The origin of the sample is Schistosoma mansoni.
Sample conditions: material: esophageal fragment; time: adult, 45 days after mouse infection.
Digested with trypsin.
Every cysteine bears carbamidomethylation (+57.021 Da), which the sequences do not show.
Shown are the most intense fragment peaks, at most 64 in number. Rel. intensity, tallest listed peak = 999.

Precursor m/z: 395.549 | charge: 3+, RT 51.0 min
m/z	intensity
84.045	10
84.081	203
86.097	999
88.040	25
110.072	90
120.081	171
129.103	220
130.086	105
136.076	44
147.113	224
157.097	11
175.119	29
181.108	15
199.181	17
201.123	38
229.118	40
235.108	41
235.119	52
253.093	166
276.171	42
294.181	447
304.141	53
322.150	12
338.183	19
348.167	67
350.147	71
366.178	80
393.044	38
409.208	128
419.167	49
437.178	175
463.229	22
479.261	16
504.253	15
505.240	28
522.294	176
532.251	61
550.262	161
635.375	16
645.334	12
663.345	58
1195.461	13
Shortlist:
1. SPHDLLLDFK [0.99]
Formula: C55H85N13O16; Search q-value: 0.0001; Precursor neutral mass: 1183.625 Da
Matched peaks:
imm K-NH3	84.081
imm L/I	86.097
imm D	88.040
imm H	110.072
imm F	120.081
y1-H2O	129.103
y1-NH3	130.086
y1	147.113
a2	157.097
int(DL-CO)	201.123
int(DL)	229.118
int(PH)	235.119
int(HD)	253.093
y2-H2O	276.171
y2	294.181
b3-H2O	304.141
b3	322.150
int(PHD)	350.147
int(HDL)	366.178
y3	409.208
b4-H2O	419.167
b4	437.178
int(PHDL)	463.229
int(HDLL)	479.261
y4	522.294
b5-H2O	532.251
b5	550.262
y5	635.375
b6-H2O	645.334
b6	663.345